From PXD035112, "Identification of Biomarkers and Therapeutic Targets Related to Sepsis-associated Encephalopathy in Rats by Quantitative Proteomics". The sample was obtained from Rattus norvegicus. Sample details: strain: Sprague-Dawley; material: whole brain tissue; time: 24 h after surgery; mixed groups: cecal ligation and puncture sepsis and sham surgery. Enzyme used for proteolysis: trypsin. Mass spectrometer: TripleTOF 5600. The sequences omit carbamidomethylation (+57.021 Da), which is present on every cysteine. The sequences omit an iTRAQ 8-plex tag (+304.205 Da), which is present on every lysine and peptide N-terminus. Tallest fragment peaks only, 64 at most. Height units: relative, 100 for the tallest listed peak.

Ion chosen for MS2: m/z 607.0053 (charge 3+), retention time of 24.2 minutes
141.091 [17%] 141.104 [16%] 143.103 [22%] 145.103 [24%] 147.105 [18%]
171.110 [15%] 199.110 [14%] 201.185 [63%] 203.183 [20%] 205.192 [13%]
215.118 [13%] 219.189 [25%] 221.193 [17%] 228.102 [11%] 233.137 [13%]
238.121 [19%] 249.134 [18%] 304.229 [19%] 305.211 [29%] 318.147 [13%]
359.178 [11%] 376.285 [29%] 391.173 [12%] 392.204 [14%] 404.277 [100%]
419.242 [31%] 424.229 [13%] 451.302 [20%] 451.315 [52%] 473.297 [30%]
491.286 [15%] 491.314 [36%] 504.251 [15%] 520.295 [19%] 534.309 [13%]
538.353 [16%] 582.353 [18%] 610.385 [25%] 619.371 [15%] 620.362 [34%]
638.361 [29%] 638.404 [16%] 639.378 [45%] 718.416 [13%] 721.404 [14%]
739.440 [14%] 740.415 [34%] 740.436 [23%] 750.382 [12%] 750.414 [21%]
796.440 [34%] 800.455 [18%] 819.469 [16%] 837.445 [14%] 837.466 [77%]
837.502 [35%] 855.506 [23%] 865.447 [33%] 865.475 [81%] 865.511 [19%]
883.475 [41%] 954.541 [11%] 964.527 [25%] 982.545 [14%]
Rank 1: VSFTGSVPTGMK (prob. 99%)
Mods: only the fixed ones
Elemental formula: C67[13C]14H135N19[15N]2O23S
Monoisotopic mass: 1818.0171 Da
Bonds covered: 10 of 11
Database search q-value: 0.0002
Protein match: 4-trimethylaminobutyraldehyde dehydrogenase (Aldh9a1, Q9JLJ3)
Residues: 228-239
Measured neutral mass: 1817.994 Da
Residues whose order the peaks leave open: F3-T4
Identified fragments:
y(1) 451.315
y(2) 582.353
y(3) 639.378
y(4) 740.436
y(5) 837.466
y(5)^2 419.242
b(1) 404.277
b(2) 491.314
b(4) 739.440
b(5) 796.440
b(6) 883.475
b(7) 982.545
y(5)-H2O 819.469
b(2)-H2O 473.297
b(3)-H2O 620.362
b(4)-H2O 721.404
b(6)-H2O 865.475
b(7)-H2O 964.527
a(1) 376.285
a(3) 610.385
cleaved tag 305.211